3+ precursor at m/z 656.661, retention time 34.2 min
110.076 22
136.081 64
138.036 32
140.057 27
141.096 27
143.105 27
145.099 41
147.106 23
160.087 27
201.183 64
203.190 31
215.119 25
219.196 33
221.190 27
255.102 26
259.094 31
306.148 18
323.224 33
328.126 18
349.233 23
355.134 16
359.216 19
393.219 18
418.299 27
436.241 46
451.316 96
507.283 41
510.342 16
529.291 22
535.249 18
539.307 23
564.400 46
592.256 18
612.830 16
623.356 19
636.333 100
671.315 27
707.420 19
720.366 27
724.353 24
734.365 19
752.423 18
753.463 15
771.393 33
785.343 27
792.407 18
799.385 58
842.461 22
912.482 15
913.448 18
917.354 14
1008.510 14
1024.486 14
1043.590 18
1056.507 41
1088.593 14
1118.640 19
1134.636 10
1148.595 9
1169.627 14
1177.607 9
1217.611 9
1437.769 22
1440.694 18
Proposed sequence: (+304.21)-MAEYIASLNHEETR
Reliability: 0.45
Runners-up: (+304.21)-MAEYLASLNHEETR (0.45)
Precursor neutral mass: 1966.961 Da
Explained peaks, taking the likeliest candidate:
y5: 671.315
y6: 785.343
y9: 1056.507
b2: 507.283
b3: 636.333
b4: 799.385
b5: 912.482

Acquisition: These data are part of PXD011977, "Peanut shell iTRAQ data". The sample was sourced from Arachis hypogaea. Sample conditions: run type: fraction series; material: shell; extract: high-pH reversed-phase peptide fraction; itraq channels: mixed treatment conditions. The digestion used trypsin. The experiment used TripleTOF 5600 as its mass spectrometer.